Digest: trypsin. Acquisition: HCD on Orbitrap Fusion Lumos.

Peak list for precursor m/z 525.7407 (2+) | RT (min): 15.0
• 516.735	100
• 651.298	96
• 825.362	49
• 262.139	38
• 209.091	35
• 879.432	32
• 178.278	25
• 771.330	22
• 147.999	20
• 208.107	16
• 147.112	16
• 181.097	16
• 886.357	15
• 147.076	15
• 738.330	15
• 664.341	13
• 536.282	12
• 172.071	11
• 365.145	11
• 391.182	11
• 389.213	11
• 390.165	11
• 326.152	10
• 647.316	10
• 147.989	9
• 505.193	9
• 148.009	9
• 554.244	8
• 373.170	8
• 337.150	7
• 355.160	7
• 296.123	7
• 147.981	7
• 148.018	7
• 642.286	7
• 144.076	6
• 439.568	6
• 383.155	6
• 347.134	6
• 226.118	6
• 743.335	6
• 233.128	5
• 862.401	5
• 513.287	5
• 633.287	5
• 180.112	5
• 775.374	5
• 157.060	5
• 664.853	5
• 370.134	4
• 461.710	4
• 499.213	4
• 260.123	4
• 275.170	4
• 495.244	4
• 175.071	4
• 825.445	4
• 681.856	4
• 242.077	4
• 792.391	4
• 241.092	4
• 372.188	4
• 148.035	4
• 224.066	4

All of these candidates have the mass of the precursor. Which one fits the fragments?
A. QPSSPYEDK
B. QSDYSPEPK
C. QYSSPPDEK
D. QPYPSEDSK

Option: A; peptide: QPSSPYEDK.

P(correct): 99%
Identified fragments:
- internal SS-CO, 147.076
- y1, 147.112
- internal SS-H2O, 157.060
- internal SS, 175.071
- b2-H2O, 208.107
- b2-NH3, 209.091
- b2, 226.118
- y2, 262.139
- b3-NH3, 296.123
- y5(2+), 326.152
- y3-H2O, 373.170
- b4-NH3, 383.155
- internal PYE, 390.165
- y3, 391.182
- y8(2+), 461.710
- internal PYED, 505.193
- p-H2O(2+), 516.735
- y4, 554.244
- y5-H2O, 633.287
- b6-H2O, 642.286
- y5, 651.298
- y6, 738.330
- b7-H2O, 771.330
- y7, 825.362
- b8-H2O, 886.357